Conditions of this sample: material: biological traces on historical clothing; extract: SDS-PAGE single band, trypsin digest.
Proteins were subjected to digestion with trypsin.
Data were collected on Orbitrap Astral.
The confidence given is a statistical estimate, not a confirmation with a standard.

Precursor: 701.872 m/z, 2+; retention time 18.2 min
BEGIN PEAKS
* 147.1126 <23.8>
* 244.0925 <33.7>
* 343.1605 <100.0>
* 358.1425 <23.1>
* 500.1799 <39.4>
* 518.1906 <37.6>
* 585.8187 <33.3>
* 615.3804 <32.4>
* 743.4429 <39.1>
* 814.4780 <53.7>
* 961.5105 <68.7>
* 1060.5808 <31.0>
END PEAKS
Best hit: VDQVM(ox)AQVQQLK
Assignment confidence: very high
Chemical formula: C59H103N17O20S
Monoisotopic mass: 1401.7286 Da
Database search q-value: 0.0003
Neutral mass: 1401.729 Da
Order not shown by the fragments: V1-Q3, V8-L11
Peak labels: y1 at 147.1126; int(DQ) at 244.0925; b3 at 343.1605; y5 at 615.3804; y6 at 743.4429; y7 at 814.4780; y8 at 961.5105; y9 at 1060.5808